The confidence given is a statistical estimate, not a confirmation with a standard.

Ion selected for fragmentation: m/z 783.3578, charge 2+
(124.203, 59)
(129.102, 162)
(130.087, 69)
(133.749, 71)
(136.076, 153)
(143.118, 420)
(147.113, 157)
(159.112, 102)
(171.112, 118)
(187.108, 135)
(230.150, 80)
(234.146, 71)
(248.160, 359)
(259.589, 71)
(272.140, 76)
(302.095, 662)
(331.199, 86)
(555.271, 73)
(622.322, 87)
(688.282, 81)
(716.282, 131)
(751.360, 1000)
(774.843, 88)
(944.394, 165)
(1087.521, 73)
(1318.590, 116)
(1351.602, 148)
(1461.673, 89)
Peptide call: RDAEEDLDM[+15.9949]QVTK (fairly confident, 90%)
Modified residues: oxidation on M9
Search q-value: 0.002
Stretches of unproven order: R1-D6, L7-D8, M9-V11
Interpreted peaks: y1 147.113, y2 248.160, y5 622.322, b6 716.282, b8 944.394, y1-H2O 129.102, y1-NH3 130.087, y2-H2O 230.150, prec-CH4SO^2+ 751.360, prec-NH3^2+ 774.843

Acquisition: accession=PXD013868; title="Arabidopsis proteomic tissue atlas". This one is from Arabidopsis thaliana. Recorded for this sample: strain: Columbia-0; genotype: wild type. Digest: trypsin. Instrument and fragmentation method: Q Exactive HF, HCD.